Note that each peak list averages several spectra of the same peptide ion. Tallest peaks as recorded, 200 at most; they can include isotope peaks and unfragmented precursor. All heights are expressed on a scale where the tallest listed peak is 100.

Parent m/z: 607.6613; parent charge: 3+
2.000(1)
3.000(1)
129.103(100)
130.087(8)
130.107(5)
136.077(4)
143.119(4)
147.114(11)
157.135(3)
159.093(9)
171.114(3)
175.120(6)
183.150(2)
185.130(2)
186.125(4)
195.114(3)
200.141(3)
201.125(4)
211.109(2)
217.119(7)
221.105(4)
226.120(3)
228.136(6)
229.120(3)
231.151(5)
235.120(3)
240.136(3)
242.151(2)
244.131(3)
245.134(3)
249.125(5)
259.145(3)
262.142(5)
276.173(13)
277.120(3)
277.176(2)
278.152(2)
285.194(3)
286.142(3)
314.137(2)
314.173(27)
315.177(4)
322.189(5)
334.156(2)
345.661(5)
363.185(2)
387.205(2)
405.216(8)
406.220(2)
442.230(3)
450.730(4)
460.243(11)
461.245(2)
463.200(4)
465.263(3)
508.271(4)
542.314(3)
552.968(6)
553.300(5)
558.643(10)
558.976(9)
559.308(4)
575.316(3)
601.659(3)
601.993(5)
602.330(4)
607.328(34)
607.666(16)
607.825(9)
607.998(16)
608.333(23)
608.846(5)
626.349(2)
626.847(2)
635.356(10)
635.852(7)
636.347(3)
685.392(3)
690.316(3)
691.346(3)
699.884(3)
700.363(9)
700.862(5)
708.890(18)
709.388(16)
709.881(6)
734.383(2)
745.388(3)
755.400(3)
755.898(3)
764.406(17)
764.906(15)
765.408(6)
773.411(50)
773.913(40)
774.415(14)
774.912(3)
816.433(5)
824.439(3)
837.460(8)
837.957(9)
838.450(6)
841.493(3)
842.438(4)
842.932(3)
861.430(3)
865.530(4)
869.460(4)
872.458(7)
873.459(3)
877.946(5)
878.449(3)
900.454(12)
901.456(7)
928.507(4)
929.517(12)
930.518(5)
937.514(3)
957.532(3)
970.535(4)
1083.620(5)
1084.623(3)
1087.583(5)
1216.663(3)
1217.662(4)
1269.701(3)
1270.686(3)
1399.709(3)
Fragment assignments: y1 (147.114), y2 (262.142), y4 (460.243), y6 (685.392), y7 (841.493), y8 (970.535), y9 (1083.620), y9^2 (542.314), y10 (1269.701), y10^2 (635.356), y11^2 (708.890), y12^2 (773.411), y13^2 (837.460), y13^3 (558.643), b2 (276.173), b3 (405.216), y1-18 (129.103), y1-17 (130.087), y2-18 (244.131), y4-18 (442.230), y10-18^2 (626.349), y10-17^2 (626.847), y11-18^2 (699.884), y12-18^2 (764.406), b2-17 (259.145), b3-18 (387.205), precursor-18^3 (601.659), precursor-17^3 (601.993), precursor^3 (607.666), int PTD (314.137), int EFW (463.200), imm W (159.093), y1-18 M+1 (130.107), b2 M+1 (277.176), b3 M+1 (406.220), y4 M+1 (461.245), y13^3 M+1 (558.976), y13^3 M+2 (559.308), precursor-17^3 M+1 (602.330), precursor^3 M+1 (607.998), precursor^3 M+2 (608.333), y10^2 M+1 (635.852), y10^2 M+2 (636.347), y11^2 M+1 (709.388), y11^2 M+2 (709.881), y12-18^2 M+1 (764.906), y12-18^2 M+2 (765.408), y12^2 M+1 (773.913), y12^2 M+2 (774.415), y12^2 M+3 (774.912), y13^2 M+1 (837.957), y13^2 M+2 (838.450), y9 M+1 (1084.623), y10 M+1 (1270.686)
Sequence: FKEFWIERPKPTDK (very high, 99%)
PTMs: none
Molecular formula: C87H129N21O22
Share of listed intensity explained: 61%
Cleavages seen: 11 of 13
Source protein: Glucans biosynthesis protein G (mdoG, P33136)
Organism: Escherichia coli

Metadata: Sample: Escherichia coli. Peptides were fragmented with HCD.